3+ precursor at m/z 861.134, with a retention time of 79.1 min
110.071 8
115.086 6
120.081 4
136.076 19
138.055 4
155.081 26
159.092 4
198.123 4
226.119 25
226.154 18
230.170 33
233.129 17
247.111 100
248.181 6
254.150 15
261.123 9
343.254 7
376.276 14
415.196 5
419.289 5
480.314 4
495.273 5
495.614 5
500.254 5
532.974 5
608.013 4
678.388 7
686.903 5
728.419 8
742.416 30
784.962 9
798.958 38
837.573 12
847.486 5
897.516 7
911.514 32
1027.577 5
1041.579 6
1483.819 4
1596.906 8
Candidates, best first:
#1 (tmt)-IHK(tmt)PNFC(cam)QLPQPYPGVPM, probability 0.99
Mods: a TMT 6/10/11-plex tag on the N-terminus, a TMT 6/10/11-plex tag on K3 and carbamidomethylation on C7
Chemical formula: C114[13C]8H187N27[15N]2O28S2
Monoisotopic mass: 2580.3751 Da
Explained intensity: 80%
Cleavages seen: 10 of 17
Order not fixed by the main ion series: P4-C7, P12-Y13, P14-V16, P17-M18
Annotated peaks: {"y_2 +PM": 247.111, "y_5 +PGV": 500.254, "b_1 +(tmt)-I": 343.254, "b_2 +H": 480.314, "b_3 +K(tmt)": 837.573, "b_3 2+": 419.289, "b_7 2+": 678.388, "b_8 +Q": 1483.819, "b_8 2+": 742.416, "b_9 +L": 1596.906, "b_9 2+": 798.958, "b_10 2+ +P": 847.486, "b_11 2+ +Q": 911.514, "b_13 2+ +PY": 1041.579, "int PG": 155.081, "int PQ-CO": 198.123, "int PQ": 226.119, "int PY-CO": 233.129, "int PGV": 254.150, "int PY": 261.123, "int PYPG": 415.196, "immonium H": 110.071, "immonium F": 120.081, "immonium Y": 136.076, "intact tag": 230.170}

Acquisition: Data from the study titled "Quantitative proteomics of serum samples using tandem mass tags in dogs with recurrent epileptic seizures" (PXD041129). The material is from Canis lupus. Digestion enzyme: trypsin. Note that the instrument was Q Exactive.